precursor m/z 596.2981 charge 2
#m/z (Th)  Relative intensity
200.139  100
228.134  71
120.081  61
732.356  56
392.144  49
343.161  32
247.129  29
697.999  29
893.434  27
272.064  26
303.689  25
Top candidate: NLDFELVNID
Confidence: probable, 85%
Next best: none
PTMs: none
Bond coverage: 4 of 9
Measured neutral mass: 1190.582 Da
Order taken from the database: N1-L2, F4-L6, V7-N8, I9-D10
Marked peaks: 200.139 is a2, 228.134 is b2, 120.081 is imm F, 732.356 is b6, 392.144 is DFE internal, 343.161 is b3, 247.129 is y2

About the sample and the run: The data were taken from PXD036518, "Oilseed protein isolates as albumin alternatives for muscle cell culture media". Sample details: organism: Brassica napus; material: rapeseed protein isolate; extract: alkaline extraction, acid precipitation, soluble at pH 7.2, ultrafiltration 3 kDa. The proteins had been digested by trypsin. The mass spectrometer used was Orbitrap Exploris 480, with HCD as the fragmentation method.